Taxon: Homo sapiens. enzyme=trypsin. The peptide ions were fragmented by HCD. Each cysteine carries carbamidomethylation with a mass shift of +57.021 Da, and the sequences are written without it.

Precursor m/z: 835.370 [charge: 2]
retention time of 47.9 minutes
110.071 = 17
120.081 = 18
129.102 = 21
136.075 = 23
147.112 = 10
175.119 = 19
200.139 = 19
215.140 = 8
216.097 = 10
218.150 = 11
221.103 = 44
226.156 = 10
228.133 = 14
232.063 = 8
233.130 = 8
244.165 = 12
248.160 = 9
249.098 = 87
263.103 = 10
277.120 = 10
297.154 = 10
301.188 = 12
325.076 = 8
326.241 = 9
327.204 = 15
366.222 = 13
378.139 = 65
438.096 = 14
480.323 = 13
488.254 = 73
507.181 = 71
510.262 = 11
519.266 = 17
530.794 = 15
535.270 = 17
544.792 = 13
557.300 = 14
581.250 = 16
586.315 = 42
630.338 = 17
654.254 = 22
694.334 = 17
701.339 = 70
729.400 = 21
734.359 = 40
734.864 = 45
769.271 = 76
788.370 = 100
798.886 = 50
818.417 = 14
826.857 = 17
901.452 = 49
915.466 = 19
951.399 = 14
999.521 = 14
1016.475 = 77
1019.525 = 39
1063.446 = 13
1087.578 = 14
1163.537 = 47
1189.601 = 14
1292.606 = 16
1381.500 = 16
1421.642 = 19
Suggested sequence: (pyro)-QHEEFDLSPDQWR
Confidence in the match: highly likely, 90%
Alternative assignments: none
Modifications: cyclisation to pyroglutamate on the N-terminus
Elemental formula: C74H100N20O25
Source protein: Telomerase-binding protein EST1A (SMG6, Q86US8)
Protein's organism: Homo sapiens
Residues whose order the peaks leave open: Q1-H2, P9-W12
Assignments:
ion	m/z
immonium H	110.071
immonium F	120.081
y1	175.119
a2	221.103
b2	249.098
int. FD	263.103
int. EF	277.120
b3	378.139
b4	507.181
b5	654.254
y5	701.339
b6	769.271
y6	788.370
parent-NH3(2+)	826.857
y7	901.452
b8-H2O	951.399
y8	1016.475
y9	1163.537
y10	1292.606
y11	1421.642